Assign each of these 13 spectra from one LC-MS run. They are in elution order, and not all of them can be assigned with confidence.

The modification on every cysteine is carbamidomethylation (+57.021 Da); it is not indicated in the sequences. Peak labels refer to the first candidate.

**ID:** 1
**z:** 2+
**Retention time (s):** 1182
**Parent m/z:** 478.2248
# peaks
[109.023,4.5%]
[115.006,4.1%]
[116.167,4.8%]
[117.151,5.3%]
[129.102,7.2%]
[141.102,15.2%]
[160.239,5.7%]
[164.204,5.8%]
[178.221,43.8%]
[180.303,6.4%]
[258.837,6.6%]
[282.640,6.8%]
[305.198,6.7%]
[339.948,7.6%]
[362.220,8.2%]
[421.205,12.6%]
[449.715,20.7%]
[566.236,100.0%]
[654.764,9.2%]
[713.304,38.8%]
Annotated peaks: none
Plausible peptides: unassigned

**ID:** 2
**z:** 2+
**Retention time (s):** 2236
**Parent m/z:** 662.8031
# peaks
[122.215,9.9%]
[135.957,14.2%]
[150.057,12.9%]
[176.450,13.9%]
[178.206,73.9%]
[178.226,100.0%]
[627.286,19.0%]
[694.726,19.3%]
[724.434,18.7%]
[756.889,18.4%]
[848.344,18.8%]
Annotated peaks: 848.344 b8
Plausible peptides: {"DIEMGMGNSKSR": "unlikely"}

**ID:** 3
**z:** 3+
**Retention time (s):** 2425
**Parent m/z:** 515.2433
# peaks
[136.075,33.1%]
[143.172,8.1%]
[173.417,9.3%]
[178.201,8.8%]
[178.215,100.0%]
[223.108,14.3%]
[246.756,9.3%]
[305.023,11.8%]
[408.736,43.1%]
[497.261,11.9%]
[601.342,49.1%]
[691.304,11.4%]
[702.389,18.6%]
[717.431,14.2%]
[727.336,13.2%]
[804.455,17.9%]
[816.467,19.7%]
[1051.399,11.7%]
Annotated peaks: none
Plausible peptides: unassigned

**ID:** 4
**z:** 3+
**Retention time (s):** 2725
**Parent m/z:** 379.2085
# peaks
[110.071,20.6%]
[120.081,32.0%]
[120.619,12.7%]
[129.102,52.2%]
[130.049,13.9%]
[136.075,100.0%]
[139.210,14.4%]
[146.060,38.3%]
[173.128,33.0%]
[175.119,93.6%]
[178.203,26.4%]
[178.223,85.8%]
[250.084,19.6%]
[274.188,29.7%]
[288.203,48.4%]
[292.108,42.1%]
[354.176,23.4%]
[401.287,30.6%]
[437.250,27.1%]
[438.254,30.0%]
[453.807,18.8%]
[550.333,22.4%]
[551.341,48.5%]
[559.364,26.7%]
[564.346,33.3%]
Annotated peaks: 175.119 y1 +R, 288.203 y2 +L, 401.287 y3 +L, 564.346 y4 +Y, 354.176 b2-H2O, 136.075 Y immonium
Plausible peptides: {"EK(+114.04)AEYLLR": "likely"}

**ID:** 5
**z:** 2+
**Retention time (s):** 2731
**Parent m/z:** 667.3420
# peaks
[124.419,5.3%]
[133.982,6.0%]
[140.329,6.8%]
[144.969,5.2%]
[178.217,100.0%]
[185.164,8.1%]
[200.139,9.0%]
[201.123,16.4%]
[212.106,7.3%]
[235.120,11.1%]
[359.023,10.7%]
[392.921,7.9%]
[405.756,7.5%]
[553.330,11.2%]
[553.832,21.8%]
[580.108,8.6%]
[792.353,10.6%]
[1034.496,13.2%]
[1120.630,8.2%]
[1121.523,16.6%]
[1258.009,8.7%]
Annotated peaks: 792.353 y6, 1034.496 y7 +K(+114.04), 201.123 b2 +SL
Plausible peptides: {"SLVK(+114.04)WESENK": "likely"}

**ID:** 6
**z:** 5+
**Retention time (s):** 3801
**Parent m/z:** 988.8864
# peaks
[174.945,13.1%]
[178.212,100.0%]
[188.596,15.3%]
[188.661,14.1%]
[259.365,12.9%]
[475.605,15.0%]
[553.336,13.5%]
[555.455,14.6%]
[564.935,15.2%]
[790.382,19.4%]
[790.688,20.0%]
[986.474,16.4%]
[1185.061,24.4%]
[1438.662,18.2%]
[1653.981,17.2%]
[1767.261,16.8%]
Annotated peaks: none
Plausible peptides: unidentified

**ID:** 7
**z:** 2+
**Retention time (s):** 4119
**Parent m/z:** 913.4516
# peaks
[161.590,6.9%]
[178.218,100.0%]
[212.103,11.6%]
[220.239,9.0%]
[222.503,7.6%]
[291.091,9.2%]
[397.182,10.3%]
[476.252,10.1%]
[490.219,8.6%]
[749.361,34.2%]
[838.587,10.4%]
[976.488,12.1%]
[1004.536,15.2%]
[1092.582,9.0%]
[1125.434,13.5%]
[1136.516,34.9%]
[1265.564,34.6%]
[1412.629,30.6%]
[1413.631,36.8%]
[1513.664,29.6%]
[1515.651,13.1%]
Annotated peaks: none
Plausible peptides: unidentified
A peptide near this m/z would explain some peaks: GGAGATFECNICLETAR, 2+, precursor 913.91. Ions: 749.361 y6, 976.488 y8, 1136.516 y9, 1265.564 y10, 1412.629 y11

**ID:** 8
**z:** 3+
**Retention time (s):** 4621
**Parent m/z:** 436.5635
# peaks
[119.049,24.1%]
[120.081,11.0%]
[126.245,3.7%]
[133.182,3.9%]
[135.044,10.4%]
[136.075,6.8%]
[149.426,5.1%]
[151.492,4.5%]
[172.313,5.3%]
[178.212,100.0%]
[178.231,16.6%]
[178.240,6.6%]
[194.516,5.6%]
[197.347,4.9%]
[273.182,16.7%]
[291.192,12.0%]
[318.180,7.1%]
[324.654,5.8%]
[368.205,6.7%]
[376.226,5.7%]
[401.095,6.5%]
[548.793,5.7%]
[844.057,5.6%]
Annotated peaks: none
Plausible peptides: no confident match

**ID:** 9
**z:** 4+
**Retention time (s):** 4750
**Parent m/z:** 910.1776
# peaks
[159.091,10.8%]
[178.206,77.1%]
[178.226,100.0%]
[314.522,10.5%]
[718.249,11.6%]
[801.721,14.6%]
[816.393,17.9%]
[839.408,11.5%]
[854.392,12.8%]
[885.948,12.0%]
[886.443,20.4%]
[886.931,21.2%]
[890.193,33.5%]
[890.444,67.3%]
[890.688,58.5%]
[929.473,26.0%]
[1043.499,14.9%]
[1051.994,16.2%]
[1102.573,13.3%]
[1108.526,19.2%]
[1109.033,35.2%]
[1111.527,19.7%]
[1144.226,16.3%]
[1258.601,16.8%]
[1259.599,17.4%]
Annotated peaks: none
Plausible peptides: unidentified

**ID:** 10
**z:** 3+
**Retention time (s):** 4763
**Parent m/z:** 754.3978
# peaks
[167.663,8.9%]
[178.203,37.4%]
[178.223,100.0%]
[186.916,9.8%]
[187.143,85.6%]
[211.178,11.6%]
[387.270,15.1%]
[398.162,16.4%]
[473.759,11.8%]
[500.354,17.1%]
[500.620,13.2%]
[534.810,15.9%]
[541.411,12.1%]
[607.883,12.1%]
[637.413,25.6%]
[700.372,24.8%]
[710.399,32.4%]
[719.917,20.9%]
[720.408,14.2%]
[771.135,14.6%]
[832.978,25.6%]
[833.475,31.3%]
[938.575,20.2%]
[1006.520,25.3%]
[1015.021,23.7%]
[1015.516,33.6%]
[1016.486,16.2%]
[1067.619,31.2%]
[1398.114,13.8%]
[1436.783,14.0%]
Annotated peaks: none
Plausible peptides: not identified

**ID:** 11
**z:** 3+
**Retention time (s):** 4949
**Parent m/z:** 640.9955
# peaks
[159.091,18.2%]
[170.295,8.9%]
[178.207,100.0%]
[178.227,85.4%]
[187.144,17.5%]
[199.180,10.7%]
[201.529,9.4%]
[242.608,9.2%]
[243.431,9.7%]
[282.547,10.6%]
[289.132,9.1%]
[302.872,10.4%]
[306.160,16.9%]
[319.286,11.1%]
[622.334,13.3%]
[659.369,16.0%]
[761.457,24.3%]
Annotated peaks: 659.369 y5, 622.334 y9^2, 306.160 a2, 159.091 W immonium
Plausible peptides: {"WFVSTGK(+114.04)DNLLNAWR": "possible"}

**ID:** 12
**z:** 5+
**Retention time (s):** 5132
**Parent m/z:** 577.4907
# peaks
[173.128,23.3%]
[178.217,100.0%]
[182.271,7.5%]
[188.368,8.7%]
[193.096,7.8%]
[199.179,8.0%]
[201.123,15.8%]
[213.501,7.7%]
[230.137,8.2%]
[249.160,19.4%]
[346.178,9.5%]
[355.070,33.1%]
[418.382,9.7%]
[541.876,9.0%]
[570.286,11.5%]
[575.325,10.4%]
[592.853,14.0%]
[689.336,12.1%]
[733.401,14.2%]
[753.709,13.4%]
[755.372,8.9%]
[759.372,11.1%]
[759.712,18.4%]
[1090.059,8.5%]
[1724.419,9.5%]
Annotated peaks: none
Plausible peptides: no confident match

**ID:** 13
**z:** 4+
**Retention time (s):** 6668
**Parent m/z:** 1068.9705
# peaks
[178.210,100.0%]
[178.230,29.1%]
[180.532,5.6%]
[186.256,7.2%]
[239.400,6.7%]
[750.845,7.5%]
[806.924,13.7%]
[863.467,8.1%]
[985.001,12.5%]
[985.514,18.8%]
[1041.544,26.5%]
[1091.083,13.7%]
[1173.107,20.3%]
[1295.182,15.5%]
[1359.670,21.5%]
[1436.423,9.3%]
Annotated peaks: 985.001 y16^2, 1041.544 y17^2 +L, 1091.083 y18^2 +V
Plausible peptides: {"DCDPTTGETDDEGYEDEYVLEDLEVTVADHIQK(+114.04)VMK": "unlikely", "DCDPTTGETDDEGYEDEYVLEDLEVTVADHIQKVMK(+114.04)": "unlikely"}

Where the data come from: The analysed material came from Homo sapiens. Sample details: strain: HEK293T; material: cells; genotype: mysterin RING finger mutant (H4014N) overexpression; extract: K-ε-GG ubiquitin remnant peptide enrichment. Cleaved with trypsin. Spectra were acquired by HCD fragmentation; the instrument was Orbitrap Fusion Lumos.